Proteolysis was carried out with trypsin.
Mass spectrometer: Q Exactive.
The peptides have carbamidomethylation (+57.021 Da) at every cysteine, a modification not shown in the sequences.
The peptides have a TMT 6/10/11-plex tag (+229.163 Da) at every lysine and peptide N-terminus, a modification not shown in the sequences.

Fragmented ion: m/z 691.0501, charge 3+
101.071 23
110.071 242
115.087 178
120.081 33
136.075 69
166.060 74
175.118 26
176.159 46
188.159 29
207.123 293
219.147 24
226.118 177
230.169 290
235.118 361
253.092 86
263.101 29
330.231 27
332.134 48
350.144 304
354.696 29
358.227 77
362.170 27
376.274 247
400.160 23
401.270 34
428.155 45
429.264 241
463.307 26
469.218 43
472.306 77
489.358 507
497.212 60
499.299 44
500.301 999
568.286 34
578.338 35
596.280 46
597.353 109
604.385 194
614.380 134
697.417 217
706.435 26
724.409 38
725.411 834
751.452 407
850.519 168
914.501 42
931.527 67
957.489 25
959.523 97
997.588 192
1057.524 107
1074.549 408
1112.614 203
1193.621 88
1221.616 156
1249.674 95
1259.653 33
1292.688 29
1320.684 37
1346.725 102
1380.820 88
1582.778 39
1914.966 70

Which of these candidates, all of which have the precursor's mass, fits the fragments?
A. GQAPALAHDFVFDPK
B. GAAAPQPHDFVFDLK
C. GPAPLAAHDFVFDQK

Pick B, GAAAPQPHDFVFDLK. Matches (b and y ions) = 1 for A, 20 for B and 1 for C.

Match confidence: high
Fragment annotation: 101.071 immonium Q, 110.071 immonium H, 120.081 immonium F, 207.123 internal-PH-CO, 226.118 internal-PQ, 230.169 cleaved tag, 235.118 internal-PH, 253.092 internal-HD, 263.101 internal-DF, 330.231 a2, 350.144 internal-PHD, 358.227 b2, 362.170 internal-DFV, 376.274 y1, 400.160 internal-HDF, 401.270 a3, 429.264 b3, 472.306 a4, 489.358 y2, 497.212 internal-PHDF, 499.299 y6(2+), 500.301 b4, 596.280 internal-PHDFV, 597.353 b5, 604.385 y3, 697.417 a6, 725.411 b6, 751.452 y4, 850.519 y5, 931.527 a8, 959.523 b8, 997.588 y6, 1057.524 b9-NH3, 1074.549 b9, 1112.614 y7, 1193.621 a10, 1221.616 b10, 1249.674 y8, 1292.688 a11, 1320.684 b11, 1346.725 y9, 1582.778 b13